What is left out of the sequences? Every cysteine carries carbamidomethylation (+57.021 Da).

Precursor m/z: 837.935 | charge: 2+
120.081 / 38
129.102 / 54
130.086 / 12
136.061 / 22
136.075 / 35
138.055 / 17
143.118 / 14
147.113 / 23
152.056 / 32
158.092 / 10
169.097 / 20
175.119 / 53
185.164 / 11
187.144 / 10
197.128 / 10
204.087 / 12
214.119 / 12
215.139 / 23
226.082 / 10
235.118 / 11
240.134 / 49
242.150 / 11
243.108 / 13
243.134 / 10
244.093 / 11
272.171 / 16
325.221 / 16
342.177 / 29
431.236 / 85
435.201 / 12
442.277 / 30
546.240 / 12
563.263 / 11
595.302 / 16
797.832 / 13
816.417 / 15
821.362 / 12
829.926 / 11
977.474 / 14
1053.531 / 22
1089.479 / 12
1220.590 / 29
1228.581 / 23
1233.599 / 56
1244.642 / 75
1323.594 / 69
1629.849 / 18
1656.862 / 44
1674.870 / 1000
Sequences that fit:
- ATIRPWGTFVDQQR [60%]
Peak annotations: {"120.081": "imm F", "158.092": "y1-NH3", "175.119": "y1", "431.236": "y3", "442.277": "b4", "1233.599": "y10", "1244.642": "b11", "1674.870": "precursor"}

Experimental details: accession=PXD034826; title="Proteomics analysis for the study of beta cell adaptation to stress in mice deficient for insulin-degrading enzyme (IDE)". Organism: Mus musculus. The sample: strain: NOD; material: pancreatic islets. For digestion, trypsin was used. Acquisition was done on timsTOF. Note that fragments of known charge are reported as if singly charged.